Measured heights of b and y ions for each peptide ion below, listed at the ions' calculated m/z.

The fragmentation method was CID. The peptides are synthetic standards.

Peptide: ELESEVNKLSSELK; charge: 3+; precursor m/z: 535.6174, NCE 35
#1 243.13  4.1 b(2)
#2 260.20  6.1 y(2)
#3 282.16  8.2 y(5)++
#4 389.24  4.1 y(3)
#5 402.74  10.2 y(7)++
#6 459.77  18.4 y(8)++
#7 476.27  26.5 y(4)
#8 509.30  42.8 y(9)++
#9 563.30  89.8 y(5)
#10 565.29  2.0 b(10)++
#11 573.82  24.5 y(10)++
#12 608.81  4.1 b(11)++
#13 617.34  100.0 y(11)++
#14 673.33  4.1 b(12)++
#15 676.39  10.2 y(6)
#16 681.86  49.0 y(12)++

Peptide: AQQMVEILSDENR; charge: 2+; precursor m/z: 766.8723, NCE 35
#1 289.16  5.5 y(2)
#2 328.16  7.7 b(3)
#3 418.20  5.5 y(3)
#4 423.72  1.1 y(7)++
#5 459.20  6.6 b(4)
#6 488.24  2.2 y(8)++
#7 533.23  47.2 y(4)
#8 558.27  23.1 b(5)
#9 603.30  3.3 y(10)++
#10 620.26  100.0 y(5)
#11 667.32  20.9 y(11)++
#12 687.31  20.9 b(6)
#13 731.35  7.7 y(12)++
#14 733.35  58.3 y(6)
#15 800.40  34.1 b(7)
#16 846.43  33.0 y(7)
#17 913.48  70.3 b(8)
#18 975.47  54.9 y(8)
#19 1000.51  30.8 b(9)
#20 1074.54  22.0 y(9)
#21 1115.54  5.5 b(10)
#22 1205.58  14.3 y(10)
#23 1244.58  7.7 b(11)
#24 1333.64  15.4 y(11)
#25 1358.63  18.7 b(12)

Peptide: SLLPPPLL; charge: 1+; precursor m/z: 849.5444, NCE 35
#1 342.24  2.0 y(3)
#2 439.29  9.0 y(4)
#3 536.34  100.0 y(5)
#4 649.43  4.0 y(6)
#5 718.45  4.0 b(7)

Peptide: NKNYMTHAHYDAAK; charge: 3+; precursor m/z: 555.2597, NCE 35
#1 218.15  1.0 y(2)
#2 243.15  5.0 b(2)
#3 289.19  14.0 y(3)
#4 352.67  3.0 y(6)++
#5 357.19  3.0 b(3)
#6 388.19  7.0 y(7)++
#7 404.21  2.0 y(4)
#8 445.20  5.0 b(7)++
#9 456.72  6.0 y(8)++
#10 480.72  5.0 b(8)++
#11 507.24  6.0 y(9)++
#12 549.25  8.0 b(9)++
#13 567.28  7.0 y(5)
#14 572.76  9.0 y(10)++
#15 630.78  2.0 b(10)++
#16 651.29  2.0 b(5)
#17 654.30  33.0 y(11)++
#18 688.30  27.0 b(11)++
#19 704.34  14.0 y(6)
#20 711.32  100.0 y(12)++
#21 723.81  4.0 b(12)++
#22 752.34  3.0 b(6)
#23 759.33  23.0 b(13)++
#24 775.37  14.0 y(7)
#25 889.40  2.0 b(7)
#26 912.43  3.0 y(8)
#27 960.44  1.0 b(8)
#28 1013.48  2.0 y(9)

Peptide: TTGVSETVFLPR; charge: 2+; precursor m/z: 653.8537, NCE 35
#1 203.10  4.0 b(2)
#2 260.12  6.0 b(3)
#3 272.17  36.0 y(2)
#4 359.19  13.0 b(4)
#5 385.26  43.0 y(3)
#6 431.25  1.0 y(7)++
#7 446.22  5.0 b(5)
#8 474.76  4.0 y(8)++
#9 524.30  4.0 y(9)++
#10 532.32  62.0 y(4)
#11 552.81  9.0 y(10)++
#12 575.27  11.0 b(6)
#13 603.33  8.0 y(11)++
#14 631.39  34.0 y(5)
#15 676.31  5.0 b(7)
#16 732.44  32.0 y(6)
#17 775.38  18.0 b(8)
#18 861.48  27.0 y(7)
#19 922.45  14.0 b(9)
#20 948.51  100.0 y(8)
#21 1035.54  19.0 b(10)
#22 1047.58  7.0 y(9)
#23 1104.60  28.0 y(10)